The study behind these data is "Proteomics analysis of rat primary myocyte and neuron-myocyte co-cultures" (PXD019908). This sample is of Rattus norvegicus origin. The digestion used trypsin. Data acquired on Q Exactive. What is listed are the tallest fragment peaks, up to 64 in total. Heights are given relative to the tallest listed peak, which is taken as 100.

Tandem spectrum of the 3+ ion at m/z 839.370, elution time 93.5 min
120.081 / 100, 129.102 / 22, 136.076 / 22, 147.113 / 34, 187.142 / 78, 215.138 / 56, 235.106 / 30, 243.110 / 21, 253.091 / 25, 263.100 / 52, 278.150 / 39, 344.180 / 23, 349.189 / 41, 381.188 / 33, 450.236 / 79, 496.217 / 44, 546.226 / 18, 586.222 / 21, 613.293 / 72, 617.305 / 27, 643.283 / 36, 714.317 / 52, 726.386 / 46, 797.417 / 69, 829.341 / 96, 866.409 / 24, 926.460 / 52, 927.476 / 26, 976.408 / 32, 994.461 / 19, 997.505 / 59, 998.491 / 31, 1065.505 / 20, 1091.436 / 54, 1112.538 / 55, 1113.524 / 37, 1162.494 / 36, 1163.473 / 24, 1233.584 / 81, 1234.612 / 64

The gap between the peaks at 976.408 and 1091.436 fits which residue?
A residue mass of 115.027, that of aspartate (D), matches the observed gap of 115.028.

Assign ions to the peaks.
y1 +K = 147.11 | y2 +M = 278.15 | y3 +A = 349.19 | y4 +T = 450.24 | y5 +Y = 613.29 | y6 +L = 726.39 | y7 +A = 797.42 | y8 +E = 926.46 | y9 +A = 997.51 | y10 +D = 1112.54 | b4 = 381.19 | b5 +D = 496.22 | b6 +F = 643.28 | b7 +A = 714.32 | b8 +D = 829.34 | b9 +F = 976.41 | b10 +D = 1091.44 | b10 2+ = 546.23 | b11 +A = 1162.49 | y1-H2O = 129.10 | int DF-CO = 235.11 | int NQ = 243.11 | int HD = 253.09 | int DF = 263.10 | imm(F) = 120.08 | imm(Y) = 136.08

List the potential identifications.
1. GSVHDFADFDANQDAEALYTAMK, high, 99%

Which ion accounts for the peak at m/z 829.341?
The identity of the m/z 829.341 peak is b8: the first 8 residues (GSVHDFAD), charge 1+.